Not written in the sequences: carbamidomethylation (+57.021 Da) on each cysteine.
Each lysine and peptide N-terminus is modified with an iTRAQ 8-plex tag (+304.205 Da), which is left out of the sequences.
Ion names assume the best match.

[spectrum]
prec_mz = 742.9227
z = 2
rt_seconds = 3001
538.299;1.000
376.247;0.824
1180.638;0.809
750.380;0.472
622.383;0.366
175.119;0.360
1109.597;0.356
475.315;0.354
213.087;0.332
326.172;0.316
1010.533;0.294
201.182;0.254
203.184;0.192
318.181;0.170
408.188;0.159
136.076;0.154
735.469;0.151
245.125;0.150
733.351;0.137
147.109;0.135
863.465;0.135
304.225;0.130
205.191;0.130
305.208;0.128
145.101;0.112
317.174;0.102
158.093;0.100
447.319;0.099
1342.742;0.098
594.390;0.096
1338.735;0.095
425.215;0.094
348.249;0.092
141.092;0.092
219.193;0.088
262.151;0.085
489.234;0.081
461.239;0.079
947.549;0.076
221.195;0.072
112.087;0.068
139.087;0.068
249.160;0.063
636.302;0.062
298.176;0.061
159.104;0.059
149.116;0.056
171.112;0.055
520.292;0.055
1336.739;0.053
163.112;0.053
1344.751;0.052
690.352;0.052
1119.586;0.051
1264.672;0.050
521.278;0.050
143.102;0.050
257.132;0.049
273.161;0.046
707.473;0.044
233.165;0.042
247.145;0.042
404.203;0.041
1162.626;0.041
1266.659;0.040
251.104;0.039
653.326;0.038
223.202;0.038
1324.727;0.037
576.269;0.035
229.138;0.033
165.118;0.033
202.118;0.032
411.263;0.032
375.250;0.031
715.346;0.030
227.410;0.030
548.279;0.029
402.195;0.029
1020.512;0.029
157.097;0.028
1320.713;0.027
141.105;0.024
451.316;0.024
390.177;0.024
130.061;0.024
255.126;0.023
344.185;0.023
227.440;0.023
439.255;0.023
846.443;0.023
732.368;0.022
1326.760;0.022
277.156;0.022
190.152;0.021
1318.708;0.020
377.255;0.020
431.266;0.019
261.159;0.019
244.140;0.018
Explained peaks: y1 at 175.119; y2 at 262.151; y3 at 425.215; y4 at 538.299; y5 at 653.326; y6 at 750.380; y7 at 863.465; y8 at 1010.533; y9 at 1109.597; b1 at 376.247; b2 at 475.315; b3 at 622.383; b4 at 735.469; b6 at 947.549; y1-NH3 at 158.093; y2-H2O at 244.140; y2-NH3 at 245.125; y3-NH3 at 408.188; y4-H2O at 520.292; y4-NH3 at 521.278; y5-NH3 at 636.302; y6-H2O at 732.368; y6-NH3 at 733.351; y7-NH3 at 846.443; a2 at 447.319; a3 at 594.390; a4 at 707.473; int PD at 213.087; int FI-CO at 233.165; int VF at 247.145; int IY-CO at 249.160; int YS at 251.104; int FI at 261.159; int IY at 277.156; int IPD at 326.172; int IPDI at 439.255; int PDIY at 489.234; int PDIYS at 576.269; imm. R-NH3 at 112.087; imm. Y at 136.076
Peptide candidates:
#1 AVFIPDIYSR | 0.99
Elemental formula: C63[13C]7H109N16[15N]O18
Cleavages seen: 9 of 9
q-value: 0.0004
Residues whose order the peaks leave open: none

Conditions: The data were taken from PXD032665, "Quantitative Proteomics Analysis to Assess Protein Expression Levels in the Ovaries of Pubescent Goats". Species of origin: Capra hircus. Experimental condition: strain: Anhui white goat; material: ovary; itraq mix: prepubertal and pubertal ovaries. Protein cleavage by trypsin. Mass spectrometer used: Q Exactive HF.